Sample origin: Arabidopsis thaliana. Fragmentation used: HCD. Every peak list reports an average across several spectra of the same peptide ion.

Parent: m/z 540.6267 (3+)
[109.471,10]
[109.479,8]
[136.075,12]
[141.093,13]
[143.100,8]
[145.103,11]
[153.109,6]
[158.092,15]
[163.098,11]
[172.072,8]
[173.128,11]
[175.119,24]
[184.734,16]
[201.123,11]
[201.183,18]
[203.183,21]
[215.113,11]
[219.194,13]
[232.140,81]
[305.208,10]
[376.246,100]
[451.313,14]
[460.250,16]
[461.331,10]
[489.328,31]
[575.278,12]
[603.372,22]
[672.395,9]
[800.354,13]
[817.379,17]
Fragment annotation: y1 = 175.12 | y2 = 232.14 | y4 = 460.25 | y5 = 575.28 | y8 = 817.38 | b1 = 376.25 | b2 = 489.33 | b3 = 603.37 | y1-NH3 = 158.09 | y2-NH3 = 215.11 | y8-NH3 = 800.35 | b4-H2O = 672.40 | a2 = 461.33 | int NG = 172.07 | int SL-CO = 173.13 | int SL = 201.12 | cleaved tag = 305.21
Likeliest peptide: (+304.21)-AINSLNGADLDGR
Estimated confidence: 0.99
Modified residues: an iTRAQ 8-plex tag on the N-terminus
Formula: C60[13C]7H114N21[15N]O24
Monoisotopic mass: 1618.8582 Da
Matched intensity: 71%
Protein: 29 kDa ribonucleoprotein, chloroplastic (CP29A, Q43349)
Location: 314-326
Organism: Arabidopsis thaliana
Order not shown by the fragments: S4-L5, N6-A8, L10-D11